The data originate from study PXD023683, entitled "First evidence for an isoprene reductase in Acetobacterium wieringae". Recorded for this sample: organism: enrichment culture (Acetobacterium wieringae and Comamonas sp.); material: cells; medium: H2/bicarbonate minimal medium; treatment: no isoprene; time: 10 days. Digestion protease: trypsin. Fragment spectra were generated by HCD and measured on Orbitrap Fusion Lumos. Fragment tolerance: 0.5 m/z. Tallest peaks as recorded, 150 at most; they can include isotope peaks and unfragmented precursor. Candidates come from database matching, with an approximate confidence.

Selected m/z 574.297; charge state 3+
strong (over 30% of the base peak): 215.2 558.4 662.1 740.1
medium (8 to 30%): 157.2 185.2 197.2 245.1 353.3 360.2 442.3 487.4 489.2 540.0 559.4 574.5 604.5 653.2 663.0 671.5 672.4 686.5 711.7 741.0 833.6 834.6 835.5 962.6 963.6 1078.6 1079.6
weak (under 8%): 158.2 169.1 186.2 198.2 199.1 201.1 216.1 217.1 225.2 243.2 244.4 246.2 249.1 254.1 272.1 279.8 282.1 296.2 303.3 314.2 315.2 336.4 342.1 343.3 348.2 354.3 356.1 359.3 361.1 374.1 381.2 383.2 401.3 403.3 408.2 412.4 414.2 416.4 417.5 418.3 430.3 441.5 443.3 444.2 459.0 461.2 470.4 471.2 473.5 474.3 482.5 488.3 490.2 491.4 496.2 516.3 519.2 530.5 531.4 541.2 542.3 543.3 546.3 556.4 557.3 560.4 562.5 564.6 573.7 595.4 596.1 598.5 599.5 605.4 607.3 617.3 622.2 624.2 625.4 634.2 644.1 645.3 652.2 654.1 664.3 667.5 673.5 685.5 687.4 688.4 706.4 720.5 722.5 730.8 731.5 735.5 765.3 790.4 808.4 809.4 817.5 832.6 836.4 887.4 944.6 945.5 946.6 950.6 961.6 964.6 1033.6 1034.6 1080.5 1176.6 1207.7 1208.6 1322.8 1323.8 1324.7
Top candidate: EIGVDEDEYIAALRK, 0.99
Formula: C75H121N19O27
Backbone bonds with an ion: 12 of 14
Peak assignments: 215.2 a2+, 225.2 b2-H2O+, 243.2 b2+, 282.1 b3-H2O+, 303.3 y2+, 381.2 b4-H2O+, 416.4 y3+, 482.5 y8++, 487.4 y4+, 488.3 y4+ 13C, 540.0 y9++, 558.4 y5+, 559.4 y5+ 13C, 604.5 y10++, 653.2 b12++ or y11-H2O++, 662.1 y11++, 671.5 y6+, 672.4 y6+ 13C, 711.7 y12++, 740.1 y13++, 834.6 y7+, 835.5 y7+ 13C, 887.4 b8+, 963.6 y8+, 964.6 y8+ 13C, 1078.6 y9+, 1079.6 y9+ 13C, 1207.7 y10+, 1208.6 y10+ 13C, 1322.8 y11+, 1323.8 y11+ 13C